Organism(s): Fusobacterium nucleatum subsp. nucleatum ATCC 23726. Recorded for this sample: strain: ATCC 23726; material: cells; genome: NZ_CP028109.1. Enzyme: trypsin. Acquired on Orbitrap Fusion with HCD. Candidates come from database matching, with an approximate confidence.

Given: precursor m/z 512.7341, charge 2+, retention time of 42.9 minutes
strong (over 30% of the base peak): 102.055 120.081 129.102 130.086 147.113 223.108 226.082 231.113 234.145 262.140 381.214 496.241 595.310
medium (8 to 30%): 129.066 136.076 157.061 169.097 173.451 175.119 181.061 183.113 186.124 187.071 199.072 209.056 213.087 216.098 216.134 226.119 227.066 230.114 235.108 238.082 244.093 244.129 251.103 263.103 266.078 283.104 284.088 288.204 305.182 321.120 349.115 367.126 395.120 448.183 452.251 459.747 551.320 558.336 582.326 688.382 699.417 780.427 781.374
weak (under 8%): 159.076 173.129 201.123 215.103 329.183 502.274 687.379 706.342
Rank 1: ENGEVDFSK (0.99)
Modifications: none; Chemical formula: C43H65N11O18; Error: +2.7 ppm; Explained intensity: 55%; Bond coverage: 6 of 8; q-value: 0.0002; From protein: Asparagine--tRNA ligase (asnS, Q8RH70); Neutral mass: 1023.454 Da; Order not shown by the fragments: E1-N2, G3-E4
Assignments: 234.145 [y2+], 147.113 [y1+], 129.102 [y1-H2O+], 496.241 [y4+], 381.214 [y3+], 226.082 [b2-H2O+], 595.310 [y5+], 120.081 [imm(F)], 130.086 [y1-NH3+], 102.055 [a1+], 187.071 [GE internal], 283.104 [b3-H2O+], 216.098 [a2+], 781.374 [y7+], 216.134 [y2-H2O+], 244.093 [b2+], 235.108 [FS internal], 284.088 [b3-NH3+], 263.103 [DF internal], 227.066 [b2-NH3+], 215.103 [VD internal], 159.076 [GE-CO internal], 706.342 [y6-H2O+]